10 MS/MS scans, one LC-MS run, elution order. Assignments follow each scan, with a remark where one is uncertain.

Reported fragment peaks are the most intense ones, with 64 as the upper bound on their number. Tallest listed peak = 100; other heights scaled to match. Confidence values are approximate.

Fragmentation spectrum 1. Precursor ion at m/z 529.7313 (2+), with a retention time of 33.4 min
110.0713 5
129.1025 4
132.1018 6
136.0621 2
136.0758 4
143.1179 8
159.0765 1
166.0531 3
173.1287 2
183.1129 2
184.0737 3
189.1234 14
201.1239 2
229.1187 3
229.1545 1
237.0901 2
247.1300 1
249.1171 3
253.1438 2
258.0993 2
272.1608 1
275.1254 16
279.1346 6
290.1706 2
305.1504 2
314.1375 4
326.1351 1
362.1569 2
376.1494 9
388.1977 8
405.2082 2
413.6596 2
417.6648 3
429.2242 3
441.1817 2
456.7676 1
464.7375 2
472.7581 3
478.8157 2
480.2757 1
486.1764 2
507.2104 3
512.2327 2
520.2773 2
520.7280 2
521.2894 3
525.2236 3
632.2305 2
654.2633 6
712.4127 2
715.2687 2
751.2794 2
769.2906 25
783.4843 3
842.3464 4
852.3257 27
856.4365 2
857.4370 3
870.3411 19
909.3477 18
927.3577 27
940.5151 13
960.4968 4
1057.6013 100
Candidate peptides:
1. HHSYEDTGL: very high, 99%
Fragment assignments:
110.0713 5 H immonium
129.1025 4 ?
132.1018 6 y1
136.0621 2 ?
136.0758 4 Y immonium
143.1179 8 ?
159.0765 1 int. TG
166.0531 3 ?
173.1287 2 ?
183.1129 2 ?
184.0737 3 ?
189.1234 14 y2
201.1239 2 ?
229.1187 3 ?
229.1545 1 ?
237.0901 2 ?
247.1300 1 a2
249.1171 3 ?
253.1438 2 ?
258.0993 2 ?
272.1608 1 y3-H2O
275.1254 16 b2
279.1346 6 ?
290.1706 2 y3
305.1504 2 ?
314.1375 4 ?
326.1351 1 ?
362.1569 2 b3
376.1494 9 ?
388.1977 8 ?
405.2082 2 ?
413.6596 2 ?
417.6648 3 ?
429.2242 3 ?
441.1817 2 ?
456.7676 1 ?
464.7375 2 ?
472.7581 3 ?
478.8157 2 ?
480.2757 1 ?
486.1764 2 ?
507.2104 3 b4-H2O
512.2327 2 ?
520.2773 2 ?
520.7280 2 precursor-H2O^2
521.2894 3 ?
525.2236 3 b4
632.2305 2 ?
654.2633 6 b5
712.4127 2 ?
715.2687 2 ?
751.2794 2 b6-H2O
769.2906 25 b6
783.4843 3 ?
842.3464 4 a7
852.3257 27 b7-H2O
856.4365 2 ?
857.4370 3 ?
870.3411 19 b7
909.3477 18 b8-H2O
927.3577 27 b8
940.5151 13 ?
960.4968 4 ?
1057.6013 100 ?

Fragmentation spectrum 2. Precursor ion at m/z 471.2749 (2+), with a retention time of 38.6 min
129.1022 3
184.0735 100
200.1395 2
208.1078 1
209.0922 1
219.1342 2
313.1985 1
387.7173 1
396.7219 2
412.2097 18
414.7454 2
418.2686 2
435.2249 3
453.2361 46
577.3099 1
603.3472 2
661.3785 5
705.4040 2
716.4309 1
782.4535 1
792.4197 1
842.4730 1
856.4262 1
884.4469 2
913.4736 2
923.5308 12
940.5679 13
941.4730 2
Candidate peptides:
1. QPLGQAKSL: high, 90%
Fragment assignments:
129.1022 3 ?
184.0735 100 ?
200.1395 2 ?
208.1078 1 b2-H2O
209.0922 1 b2-NH3
219.1342 2 y2
313.1985 1 ?
387.7173 1 ?
396.7219 2 b8-H2O^2
412.2097 18 ?
414.7454 2 ?
418.2686 2 y4
435.2249 3 ?
453.2361 46 ?
577.3099 1 b6-H2O
603.3472 2 y6
661.3785 5 ?
705.4040 2 b7-H2O
716.4309 1 y7
782.4535 1 ?
792.4197 1 ?
842.4730 1 ?
856.4262 1 ?
884.4469 2 ?
913.4736 2 ?
923.5308 12 ?
940.5679 13 ?
941.4730 2 ?

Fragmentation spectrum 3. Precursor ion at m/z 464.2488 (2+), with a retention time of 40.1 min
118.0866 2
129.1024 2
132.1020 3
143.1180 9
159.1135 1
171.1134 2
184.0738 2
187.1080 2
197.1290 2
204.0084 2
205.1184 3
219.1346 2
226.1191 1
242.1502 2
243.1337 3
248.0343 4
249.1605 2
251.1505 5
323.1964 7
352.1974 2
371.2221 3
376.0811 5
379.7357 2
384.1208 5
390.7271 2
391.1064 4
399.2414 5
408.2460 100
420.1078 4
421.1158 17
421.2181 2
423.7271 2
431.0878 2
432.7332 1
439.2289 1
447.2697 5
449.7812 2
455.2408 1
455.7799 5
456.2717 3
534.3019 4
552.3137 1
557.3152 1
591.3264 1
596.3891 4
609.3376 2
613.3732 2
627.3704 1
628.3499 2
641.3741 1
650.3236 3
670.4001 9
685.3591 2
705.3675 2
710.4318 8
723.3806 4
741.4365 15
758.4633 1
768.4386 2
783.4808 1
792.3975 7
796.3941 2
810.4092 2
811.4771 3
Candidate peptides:
1. LHTSIGNSV: high, 90%
Fragment assignments:
118.0866 2 y1
129.1024 2 ?
132.1020 3 ?
143.1180 9 ?
159.1135 1 ?
171.1134 2 ?
184.0738 2 ?
187.1080 2 y2-H2O
197.1290 2 ?
204.0084 2 ?
205.1184 3 y2
219.1346 2 ?
226.1191 1 ?
242.1502 2 ?
243.1337 3 ?
248.0343 4 ?
249.1605 2 ?
251.1505 5 b2
323.1964 7 ?
352.1974 2 b3
371.2221 3 ?
376.0811 5 ?
379.7357 2 ?
384.1208 5 ?
390.7271 2 ?
391.1064 4 ?
399.2414 5 ?
408.2460 100 ?
420.1078 4 ?
421.1158 17 ?
421.2181 2 b4-H2O
423.7271 2 ?
431.0878 2 ?
432.7332 1 ?
439.2289 1 b4
447.2697 5 ?
449.7812 2 ?
455.2408 1 precursor-H2O^2
455.7799 5 ?
456.2717 3 ?
534.3019 4 b5-H2O
552.3137 1 b5
557.3152 1 ?
591.3264 1 b6-H2O
596.3891 4 ?
609.3376 2 b6
613.3732 2 ?
627.3704 1 ?
628.3499 2 ?
641.3741 1 ?
650.3236 3 ?
670.4001 9 ?
685.3591 2 ?
705.3675 2 b7-H2O
710.4318 8 ?
723.3806 4 b7
741.4365 15 ?
758.4633 1 ?
768.4386 2 ?
783.4808 1 ?
792.3975 7 b8-H2O
796.3941 2 y8-H2O
810.4092 2 b8
811.4771 3 ?

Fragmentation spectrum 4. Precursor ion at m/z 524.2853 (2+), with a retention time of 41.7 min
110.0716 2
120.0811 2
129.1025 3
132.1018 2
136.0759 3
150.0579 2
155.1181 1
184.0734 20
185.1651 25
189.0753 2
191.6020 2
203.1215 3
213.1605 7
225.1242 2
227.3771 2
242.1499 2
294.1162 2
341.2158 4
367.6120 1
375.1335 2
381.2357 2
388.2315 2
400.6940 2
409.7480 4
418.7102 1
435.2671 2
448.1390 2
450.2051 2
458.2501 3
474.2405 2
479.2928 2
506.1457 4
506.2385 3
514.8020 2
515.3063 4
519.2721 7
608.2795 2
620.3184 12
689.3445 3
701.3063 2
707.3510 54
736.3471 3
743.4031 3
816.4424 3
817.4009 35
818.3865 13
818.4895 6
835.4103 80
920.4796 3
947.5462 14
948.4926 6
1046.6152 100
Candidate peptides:
1. VLQSTMRNV: very high, 99%
Fragment assignments:
110.0716 2 ?
120.0811 2 ?
129.1025 3 ?
132.1018 2 ?
136.0759 3 ?
150.0579 2 ?
155.1181 1 ?
184.0734 20 ?
185.1651 25 a2
189.0753 2 ?
191.6020 2 ?
203.1215 3 ?
213.1605 7 b2
225.1242 2 ?
227.3771 2 ?
242.1499 2 int. LQ
294.1162 2 ?
341.2158 4 b3
367.6120 1 ?
375.1335 2 ?
381.2357 2 ?
388.2315 2 y3
400.6940 2 ?
409.7480 4 ?
418.7102 1 ?
435.2671 2 ?
448.1390 2 ?
450.2051 2 ?
458.2501 3 ?
474.2405 2 ?
479.2928 2 ?
506.1457 4 ?
506.2385 3 ?
514.8020 2 ?
515.3063 4 ?
519.2721 7 y4
608.2795 2 ?
620.3184 12 y5
689.3445 3 y6-H2O
701.3063 2 ?
707.3510 54 y6
736.3471 3 ?
743.4031 3 ?
816.4424 3 b7
817.4009 35 y7-H2O
818.3865 13 y7-NH3
818.4895 6 ?
835.4103 80 y7
920.4796 3 ?
947.5462 14 ?
948.4926 6 y8
1046.6152 100 ?

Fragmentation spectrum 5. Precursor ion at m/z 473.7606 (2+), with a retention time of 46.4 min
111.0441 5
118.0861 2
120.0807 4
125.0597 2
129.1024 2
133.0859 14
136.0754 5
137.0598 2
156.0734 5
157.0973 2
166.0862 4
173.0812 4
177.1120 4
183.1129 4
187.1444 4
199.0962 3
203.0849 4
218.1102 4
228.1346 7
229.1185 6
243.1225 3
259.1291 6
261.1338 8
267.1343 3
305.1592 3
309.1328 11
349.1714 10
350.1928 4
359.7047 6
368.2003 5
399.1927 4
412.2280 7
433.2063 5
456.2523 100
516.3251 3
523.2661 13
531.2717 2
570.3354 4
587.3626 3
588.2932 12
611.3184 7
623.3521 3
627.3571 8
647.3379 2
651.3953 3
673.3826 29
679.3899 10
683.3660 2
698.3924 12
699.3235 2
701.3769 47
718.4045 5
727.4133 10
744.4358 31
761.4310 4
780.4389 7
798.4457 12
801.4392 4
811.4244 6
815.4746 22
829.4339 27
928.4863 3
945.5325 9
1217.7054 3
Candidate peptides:
1. MATRAGLQV: very high, 99%
Fragment assignments:
111.0441 5 ?
118.0861 2 y1
120.0807 4 ?
125.0597 2 ?
129.1024 2 ?
133.0859 14 ?
136.0754 5 ?
137.0598 2 ?
156.0734 5 ?
157.0973 2 ?
166.0862 4 ?
173.0812 4 ?
177.1120 4 ?
183.1129 4 ?
187.1444 4 ?
199.0962 3 ?
203.0849 4 b2
218.1102 4 ?
228.1346 7 y2-H2O
229.1185 6 y2-NH3
243.1225 3 ?
259.1291 6 ?
261.1338 8 ?
267.1343 3 ?
305.1592 3 ?
309.1328 11 ?
349.1714 10 ?
350.1928 4 ?
359.7047 6 ?
368.2003 5 ?
399.1927 4 ?
412.2280 7 ?
433.2063 5 ?
456.2523 100 ?
516.3251 3 ?
523.2661 13 ?
531.2717 2 b5
570.3354 4 ?
587.3626 3 ?
588.2932 12 b6
611.3184 7 ?
623.3521 3 ?
627.3571 8 ?
647.3379 2 ?
651.3953 3 ?
673.3826 29 a7
679.3899 10 ?
683.3660 2 b7-H2O
698.3924 12 ?
699.3235 2 ?
701.3769 47 b7
718.4045 5 ?
727.4133 10 y7-NH3
744.4358 31 y7
761.4310 4 ?
780.4389 7 ?
798.4457 12 y8-NH3
801.4392 4 a8
811.4244 6 b8-H2O
815.4746 22 y8
829.4339 27 b8
928.4863 3 ?
945.5325 9 ?
1217.7054 3 ?

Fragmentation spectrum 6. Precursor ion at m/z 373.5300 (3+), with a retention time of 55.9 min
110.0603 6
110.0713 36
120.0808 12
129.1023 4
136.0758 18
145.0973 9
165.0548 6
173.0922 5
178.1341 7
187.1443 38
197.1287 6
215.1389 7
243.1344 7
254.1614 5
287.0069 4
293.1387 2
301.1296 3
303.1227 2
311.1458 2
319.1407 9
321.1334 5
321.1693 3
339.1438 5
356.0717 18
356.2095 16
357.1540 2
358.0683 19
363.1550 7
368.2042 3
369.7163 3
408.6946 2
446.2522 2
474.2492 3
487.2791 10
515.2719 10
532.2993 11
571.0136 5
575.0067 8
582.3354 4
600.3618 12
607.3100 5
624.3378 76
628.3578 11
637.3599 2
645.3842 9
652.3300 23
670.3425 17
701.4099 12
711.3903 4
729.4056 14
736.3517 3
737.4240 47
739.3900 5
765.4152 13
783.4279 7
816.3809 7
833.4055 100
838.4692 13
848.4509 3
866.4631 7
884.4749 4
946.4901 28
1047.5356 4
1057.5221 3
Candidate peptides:
1. ATLPRNFHY: very high, 99%
Fragment assignments:
110.0603 6 ?
110.0713 36 H immonium
120.0808 12 F immonium
129.1023 4 ?
136.0758 18 Y immonium
145.0973 9 a2
165.0548 6 ?
173.0922 5 b2
178.1341 7 ?
187.1443 38 ?
197.1287 6 ?
215.1389 7 ?
243.1344 7 ?
254.1614 5 ?
287.0069 4 ?
293.1387 2 ?
301.1296 3 y2-H2O
303.1227 2 ?
311.1458 2 ?
319.1407 9 y2
321.1334 5 ?
321.1693 3 ?
339.1438 5 ?
356.0717 18 ?
356.2095 16 ?
357.1540 2 ?
358.0683 19 ?
363.1550 7 ?
368.2042 3 int. PRN
369.7163 3 ?
408.6946 2 y6-NH3^2
446.2522 2 ?
474.2492 3 ?
487.2791 10 ?
515.2719 10 y8-H2O^2
532.2993 11 ?
571.0136 5 ?
575.0067 8 ?
582.3354 4 ?
600.3618 12 ?
607.3100 5 ?
624.3378 76 ?
628.3578 11 ?
637.3599 2 ?
645.3842 9 ?
652.3300 23 int. PRNFH
670.3425 17 ?
701.4099 12 ?
711.3903 4 ?
729.4056 14 ?
736.3517 3 y5
737.4240 47 ?
739.3900 5 ?
765.4152 13 ?
783.4279 7 ?
816.3809 7 y6-NH3
833.4055 100 y6
838.4692 13 ?
848.4509 3 ?
866.4631 7 ?
884.4749 4 ?
946.4901 28 y7
1047.5356 4 y8
1057.5221 3 ?

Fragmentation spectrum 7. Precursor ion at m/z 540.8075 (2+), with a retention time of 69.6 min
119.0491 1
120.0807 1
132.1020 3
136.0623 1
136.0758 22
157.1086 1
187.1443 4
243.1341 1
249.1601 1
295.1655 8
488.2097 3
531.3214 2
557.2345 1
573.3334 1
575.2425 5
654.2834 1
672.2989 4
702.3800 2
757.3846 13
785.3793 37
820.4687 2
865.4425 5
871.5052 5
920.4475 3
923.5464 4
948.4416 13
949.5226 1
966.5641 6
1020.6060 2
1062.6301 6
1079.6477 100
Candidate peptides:
1. RPPVQIEEL: high, 90%
Fragment assignments:
119.0491 1 ?
120.0807 1 ?
132.1020 3 y1
136.0623 1 ?
136.0758 22 ?
157.1086 1 ?
187.1443 4 ?
243.1341 1 y2-H2O
249.1601 1 ?
295.1655 8 ?
488.2097 3 ?
531.3214 2 ?
557.2345 1 ?
573.3334 1 ?
575.2425 5 ?
654.2834 1 ?
672.2989 4 ?
702.3800 2 ?
757.3846 13 ?
785.3793 37 ?
820.4687 2 b7
865.4425 5 ?
871.5052 5 ?
920.4475 3 ?
923.5464 4 ?
948.4416 13 ?
949.5226 1 b8
966.5641 6 ?
1020.6060 2 ?
1062.6301 6 ?
1079.6477 100 ?

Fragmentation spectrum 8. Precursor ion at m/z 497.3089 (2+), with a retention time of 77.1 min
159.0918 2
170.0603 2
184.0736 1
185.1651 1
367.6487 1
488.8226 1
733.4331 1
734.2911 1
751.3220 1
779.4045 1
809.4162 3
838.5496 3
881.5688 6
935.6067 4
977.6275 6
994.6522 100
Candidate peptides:
1. IVINHVISV: low, 60%
Fragment assignments:
159.0918 2 ?
170.0603 2 ?
184.0736 1 ?
185.1651 1 a2
367.6487 1 ?
488.8226 1 ?
733.4331 1 ?
734.2911 1 ?
751.3220 1 ?
779.4045 1 ?
809.4162 3 ?
838.5496 3 ?
881.5688 6 ?
935.6067 4 ?
977.6275 6 ?
994.6522 100 ?

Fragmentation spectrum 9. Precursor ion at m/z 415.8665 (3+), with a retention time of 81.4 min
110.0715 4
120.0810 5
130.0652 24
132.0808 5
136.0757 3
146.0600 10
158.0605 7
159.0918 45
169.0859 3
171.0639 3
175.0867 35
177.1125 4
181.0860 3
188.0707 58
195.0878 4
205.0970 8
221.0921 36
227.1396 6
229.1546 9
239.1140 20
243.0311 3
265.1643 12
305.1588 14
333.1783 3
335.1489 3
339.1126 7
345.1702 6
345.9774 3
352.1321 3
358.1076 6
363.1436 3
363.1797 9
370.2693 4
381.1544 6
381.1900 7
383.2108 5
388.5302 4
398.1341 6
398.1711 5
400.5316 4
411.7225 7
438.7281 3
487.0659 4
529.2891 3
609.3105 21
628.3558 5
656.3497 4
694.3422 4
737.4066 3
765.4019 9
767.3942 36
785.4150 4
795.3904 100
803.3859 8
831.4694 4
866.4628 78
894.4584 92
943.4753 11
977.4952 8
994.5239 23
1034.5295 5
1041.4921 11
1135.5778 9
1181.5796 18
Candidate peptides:
1. THVRDWVM(ox)W: very high, 99%
Fragment assignments:
110.0715 4 H immonium
120.0810 5 ?
130.0652 24 ?
132.0808 5 ?
136.0757 3 ?
146.0600 10 ?
158.0605 7 ?
159.0918 45 W immonium
169.0859 3 ?
171.0639 3 ?
175.0867 35 ?
177.1125 4 ?
181.0860 3 ?
188.0707 58 ?
195.0878 4 ?
205.0970 8 y1
221.0921 36 ?
227.1396 6 ?
229.1546 9 ?
239.1140 20 b2
243.0311 3 ?
265.1643 12 ?
305.1588 14 b5^2
333.1783 3 ?
335.1489 3 ?
339.1126 7 ?
345.1702 6 ?
345.9774 3 ?
352.1321 3 y2
358.1076 6 ?
363.1436 3 ?
363.1797 9 ?
370.2693 4 ?
381.1544 6 ?
381.1900 7 ?
383.2108 5 ?
388.5302 4 ?
398.1341 6 ?
398.1711 5 ?
400.5316 4 ?
411.7225 7 ?
438.7281 3 b7-H2O^2
487.0659 4 ?
529.2891 3 ?
609.3105 21 b5
628.3558 5 ?
656.3497 4 ?
694.3422 4 ?
737.4066 3 ?
765.4019 9 ?
767.3942 36 a6
785.4150 4 ?
795.3904 100 b6
803.3859 8 ?
831.4694 4 ?
866.4628 78 a7
894.4584 92 b7
943.4753 11 y7-CH4SO
977.4952 8 b8-CH4SO
994.5239 23 ?
1034.5295 5 ?
1041.4921 11 b8
1135.5778 9 ?
1181.5796 18 ?

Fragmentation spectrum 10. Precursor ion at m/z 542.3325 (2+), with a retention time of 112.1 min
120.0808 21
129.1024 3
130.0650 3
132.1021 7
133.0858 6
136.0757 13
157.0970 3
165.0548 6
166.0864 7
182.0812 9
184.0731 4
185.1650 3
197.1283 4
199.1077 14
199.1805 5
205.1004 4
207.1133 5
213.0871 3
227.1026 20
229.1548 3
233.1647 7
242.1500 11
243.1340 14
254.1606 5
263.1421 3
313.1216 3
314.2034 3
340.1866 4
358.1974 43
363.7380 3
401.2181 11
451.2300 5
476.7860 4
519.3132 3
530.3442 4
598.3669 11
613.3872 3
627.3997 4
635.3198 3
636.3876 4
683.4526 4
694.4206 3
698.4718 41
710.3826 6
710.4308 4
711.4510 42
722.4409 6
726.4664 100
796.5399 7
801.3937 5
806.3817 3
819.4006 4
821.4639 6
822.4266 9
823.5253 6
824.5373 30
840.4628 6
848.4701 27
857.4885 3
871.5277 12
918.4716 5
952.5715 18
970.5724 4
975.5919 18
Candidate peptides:
1. ILRFPVPEL: very high, 99%
Fragment assignments:
120.0808 21 F immonium
129.1024 3 ?
130.0650 3 ?
132.1021 7 y1
133.0858 6 ?
136.0757 13 ?
157.0970 3 ?
165.0548 6 ?
166.0864 7 ?
182.0812 9 ?
184.0731 4 ?
185.1650 3 ?
197.1283 4 ?
199.1077 14 ?
199.1805 5 a2
205.1004 4 ?
207.1133 5 ?
213.0871 3 ?
227.1026 20 ?
229.1548 3 ?
233.1647 7 ?
242.1500 11 ?
243.1340 14 y2-H2O
254.1606 5 ?
263.1421 3 ?
313.1216 3 ?
314.2034 3 b5^2
340.1866 4 y3-H2O
358.1974 43 y3
363.7380 3 b6^2
401.2181 11 ?
451.2300 5 ?
476.7860 4 b8^2
519.3132 3 ?
530.3442 4 b4
598.3669 11 ?
613.3872 3 ?
627.3997 4 b5
635.3198 3 ?
636.3876 4 ?
683.4526 4 ?
694.4206 3 ?
698.4718 41 a6
710.3826 6 ?
710.4308 4 ?
711.4510 42 ?
722.4409 6 ?
726.4664 100 b6
796.5399 7 ?
801.3937 5 ?
806.3817 3 ?
819.4006 4 ?
821.4639 6 ?
822.4266 9 ?
823.5253 6 b7
824.5373 30 ?
840.4628 6 y7-NH3
848.4701 27 ?
857.4885 3 y7
871.5277 12 ?
918.4716 5 ?
952.5715 18 b8
970.5724 4 y8
975.5919 18 ?

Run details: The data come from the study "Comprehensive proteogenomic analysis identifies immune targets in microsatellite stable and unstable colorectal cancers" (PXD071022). Organism of origin: Homo sapiens. Experimental condition: material: primary tumor tissue (colon); clinical group: colorectal adenocarcinoma; extract: HLA class I peptides (W6/32 immunoprecipitation). Note that the peptides were measured with no protease digestion. Instrument of acquisition: Orbitrap Ascend.